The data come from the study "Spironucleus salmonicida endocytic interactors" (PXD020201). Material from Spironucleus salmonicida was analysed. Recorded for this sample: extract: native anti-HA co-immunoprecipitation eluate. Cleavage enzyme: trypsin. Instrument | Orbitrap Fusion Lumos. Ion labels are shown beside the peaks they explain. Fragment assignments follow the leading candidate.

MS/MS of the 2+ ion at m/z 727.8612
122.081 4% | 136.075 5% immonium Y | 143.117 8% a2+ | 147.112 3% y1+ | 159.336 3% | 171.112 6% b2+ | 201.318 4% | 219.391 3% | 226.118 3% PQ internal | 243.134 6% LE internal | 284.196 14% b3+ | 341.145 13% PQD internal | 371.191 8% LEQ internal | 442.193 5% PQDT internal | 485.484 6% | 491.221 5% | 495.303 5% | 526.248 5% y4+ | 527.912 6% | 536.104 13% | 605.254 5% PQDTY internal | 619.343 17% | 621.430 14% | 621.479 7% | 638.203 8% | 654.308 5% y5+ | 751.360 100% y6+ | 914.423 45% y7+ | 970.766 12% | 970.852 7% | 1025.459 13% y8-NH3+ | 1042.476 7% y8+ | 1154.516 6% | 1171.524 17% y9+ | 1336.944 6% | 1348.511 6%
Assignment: GLLEQYPQDTYK
ID confidence: 99%
PTMs: none | Elemental formula: C66H99N15O22 | Calculated mass: 1453.7089 Da | Intensity explained: 67% | Backbone bonds with an ion: 8 of 11 | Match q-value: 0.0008 | Protein: FYVE zinc finger domain-containing protein (SS50377_16305, V6LJV0)